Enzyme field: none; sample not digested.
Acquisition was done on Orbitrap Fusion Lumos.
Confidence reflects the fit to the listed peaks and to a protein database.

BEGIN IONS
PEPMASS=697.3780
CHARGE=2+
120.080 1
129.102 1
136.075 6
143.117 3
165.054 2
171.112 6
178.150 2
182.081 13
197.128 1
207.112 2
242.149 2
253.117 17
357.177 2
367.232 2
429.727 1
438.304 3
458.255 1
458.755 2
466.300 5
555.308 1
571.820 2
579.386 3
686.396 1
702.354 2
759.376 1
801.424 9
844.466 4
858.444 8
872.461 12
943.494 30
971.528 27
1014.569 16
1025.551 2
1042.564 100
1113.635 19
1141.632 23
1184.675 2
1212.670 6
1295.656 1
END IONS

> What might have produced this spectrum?
- VPYRGIDGLAVAY | near certain

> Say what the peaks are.
immonium Y (136.075), int. GI-CO (143.117), int. GI (171.112), y1+ (182.081), b2+ (197.128), int. GLA (242.149), y2+ (253.117), int. DGLA (357.177), b8++ (429.727), b5-H2O+ (555.308), b6+ (686.396), int. PYRGID (702.354), b7+ (801.424), b8+ (858.444), b9+ (971.528), a10+ (1014.569), b10+ (1042.564), a11+ (1113.635), b11+ (1141.632), a12+ (1184.675), b12+ (1212.670)